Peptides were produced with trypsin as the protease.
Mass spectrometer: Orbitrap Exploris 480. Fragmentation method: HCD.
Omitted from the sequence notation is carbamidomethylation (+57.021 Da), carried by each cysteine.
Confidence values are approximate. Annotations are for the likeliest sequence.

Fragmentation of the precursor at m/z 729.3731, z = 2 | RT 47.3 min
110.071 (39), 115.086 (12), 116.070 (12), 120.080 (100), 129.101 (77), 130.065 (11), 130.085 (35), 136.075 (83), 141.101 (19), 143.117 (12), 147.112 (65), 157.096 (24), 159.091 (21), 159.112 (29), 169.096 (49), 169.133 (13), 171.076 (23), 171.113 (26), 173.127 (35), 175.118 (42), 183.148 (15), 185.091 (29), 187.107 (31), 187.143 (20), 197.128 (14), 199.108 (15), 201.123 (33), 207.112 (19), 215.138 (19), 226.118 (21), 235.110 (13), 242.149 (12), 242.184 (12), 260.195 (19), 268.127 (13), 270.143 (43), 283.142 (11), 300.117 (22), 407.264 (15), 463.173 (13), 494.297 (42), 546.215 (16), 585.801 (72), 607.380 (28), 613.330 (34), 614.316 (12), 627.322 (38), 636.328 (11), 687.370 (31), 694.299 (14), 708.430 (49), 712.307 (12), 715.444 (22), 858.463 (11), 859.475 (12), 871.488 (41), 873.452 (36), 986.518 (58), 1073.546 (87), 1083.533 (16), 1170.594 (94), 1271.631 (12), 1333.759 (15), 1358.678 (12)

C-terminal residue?
Lysine, written K.

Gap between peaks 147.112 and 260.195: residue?
Delta = 113.083; match: leucine or isoleucine (L/I) (residue mass 113.084).

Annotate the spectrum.
- Imm-F, 120.080
- y10, 1170.594
- y9, 1073.546
- Imm-Y, 136.075
- y1-H2O, 129.101
- y10++, 585.801
- y1, 147.112
- y8, 986.518
- b2-H2O, 169.096
- y6, 708.430
- b3-H2O, 270.143
- y4, 494.297
- y7, 871.488
- y11-H2O++, 627.322
- int. LS-CO, 173.127
- y1-NH3, 130.085
- int. LS, 201.123
- b2, 187.107
- int. PS, 185.091
- a2, 159.112
- y5, 607.380
- int. TP-CO, 171.113
- int. PS-CO, 157.096
- int. PSD, 300.117
- int. TL-CO, 187.143
- y2, 260.195
- int. TL, 215.138
- int. TP, 199.108
- y3, 407.264
- int. TL-H2O, 197.128
- y2-H2O, 242.184
- y12, 1358.678
- y11, 1271.631
- y11++, 636.328

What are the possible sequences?
VSTPSDYTLSFLK 0.99

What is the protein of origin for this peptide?
Menin (MEN1, O00255), residues 592 to 604.